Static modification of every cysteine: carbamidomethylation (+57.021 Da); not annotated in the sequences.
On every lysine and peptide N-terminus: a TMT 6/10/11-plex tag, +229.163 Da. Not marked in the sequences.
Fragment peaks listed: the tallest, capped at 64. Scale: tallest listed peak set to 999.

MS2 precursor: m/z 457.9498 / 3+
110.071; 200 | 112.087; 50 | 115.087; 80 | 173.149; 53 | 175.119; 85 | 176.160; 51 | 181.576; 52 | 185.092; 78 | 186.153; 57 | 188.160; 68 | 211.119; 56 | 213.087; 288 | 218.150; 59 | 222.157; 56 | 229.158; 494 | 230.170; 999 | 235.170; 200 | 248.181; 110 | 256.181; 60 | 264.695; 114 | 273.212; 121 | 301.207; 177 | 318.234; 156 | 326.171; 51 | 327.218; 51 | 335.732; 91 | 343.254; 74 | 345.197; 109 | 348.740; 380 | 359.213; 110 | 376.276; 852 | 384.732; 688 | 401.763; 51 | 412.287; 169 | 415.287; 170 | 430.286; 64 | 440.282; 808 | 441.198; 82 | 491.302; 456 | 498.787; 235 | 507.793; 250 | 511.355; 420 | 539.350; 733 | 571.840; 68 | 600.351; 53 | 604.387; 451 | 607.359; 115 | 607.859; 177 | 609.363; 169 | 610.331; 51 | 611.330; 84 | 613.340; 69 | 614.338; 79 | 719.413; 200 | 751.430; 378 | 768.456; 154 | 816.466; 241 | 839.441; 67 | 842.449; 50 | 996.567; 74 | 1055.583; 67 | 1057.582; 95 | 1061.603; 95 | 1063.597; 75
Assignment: ARVPDLDK
Est. probability: 0.99
Explained intensity: 62%
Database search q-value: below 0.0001
From protein: Gamma-aminobutyric acid receptor-associated protein-like 1 (Gabarapl1, Q8R3R8)
Position in protein: 39-46
Neutral mass: 1370.828 Da
Explained peaks: 112.087 = imm(R-NH3), 185.092 = internal PD-CO, 213.087 = internal PD, 229.158 = b2 2+, 230.170 = cleaved tag, 273.212 = a1, 301.207 = b1, 326.171 = internal PDL, 327.218 = b4 2+, 376.276 = y1, 384.732 = b5 2+, 440.282 = b2-NH3, 441.198 = internal PDLD, 491.302 = y2, 498.787 = b7 2+, 539.350 = b3-NH3, 604.387 = y3, 719.413 = y4, 751.430 = b5-NH3, 768.456 = b5, 816.466 = y5, 996.567 = b7

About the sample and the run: Sample organism: Mus musculus. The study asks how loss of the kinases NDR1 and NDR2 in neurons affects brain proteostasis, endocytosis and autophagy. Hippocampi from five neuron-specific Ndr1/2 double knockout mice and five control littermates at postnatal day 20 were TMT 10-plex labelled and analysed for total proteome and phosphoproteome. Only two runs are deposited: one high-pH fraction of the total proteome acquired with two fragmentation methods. Recorded for this sample: strain: C57BL/6J background; material: hippocampus; time: postnatal day 20; extract: total proteome (phospho-enrichment flow-through), high-pH reversed-phase fraction; tmt mix: 5 control and 5 Ndr1/2 double knockout hippocampi; fraction: high-pH fraction 4. Protein cleavage by trypsin. The mass spectrometer used was Orbitrap Eclipse, with HCD as the fragmentation method.